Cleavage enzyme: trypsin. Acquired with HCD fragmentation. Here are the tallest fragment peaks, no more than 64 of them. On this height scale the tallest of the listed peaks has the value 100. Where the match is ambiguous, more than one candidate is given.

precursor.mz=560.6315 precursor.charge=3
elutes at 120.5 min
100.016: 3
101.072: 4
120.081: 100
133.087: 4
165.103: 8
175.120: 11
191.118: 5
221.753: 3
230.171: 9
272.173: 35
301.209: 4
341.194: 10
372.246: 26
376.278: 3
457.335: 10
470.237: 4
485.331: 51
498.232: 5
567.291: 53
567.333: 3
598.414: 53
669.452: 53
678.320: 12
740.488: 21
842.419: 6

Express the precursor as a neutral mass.
1678.873 Da, i.e. (m/z − 1.00728) × 3.

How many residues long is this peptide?
Length: 13 residues.

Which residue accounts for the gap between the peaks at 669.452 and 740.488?
The gap is 71.036, which matches alanine (A), residue mass 71.037.

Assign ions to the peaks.
101.07: imm. Q
120.08: imm. F
175.12: y1+
230.17: cleaved tag
272.17: y2+
301.21: b1+
341.19: y3-H3PO4+
372.25: b2+
457.34: a3+
470.24: y4-H3PO4+
485.33: b3+
567.29: y5-H3PO4+
598.41: b4+
669.45: b5+
740.49: b6+
842.42: y7-H3PO4+

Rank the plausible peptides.
(+229.16)-AALLAAFQPES(+79.97)PR
Confidence in the match: 0.99

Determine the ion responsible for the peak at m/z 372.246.
m/z 372.246 corresponds to b2+, i.e. the first 2 residues (AA), charge 1+.

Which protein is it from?
Protein DOP1B (Dop1b, Q3UHQ6), residues 1157 to 1169.

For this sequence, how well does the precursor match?
Error in ppm: +4.8 (calculated m/z 560.6288).

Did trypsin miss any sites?
The peptide contains none.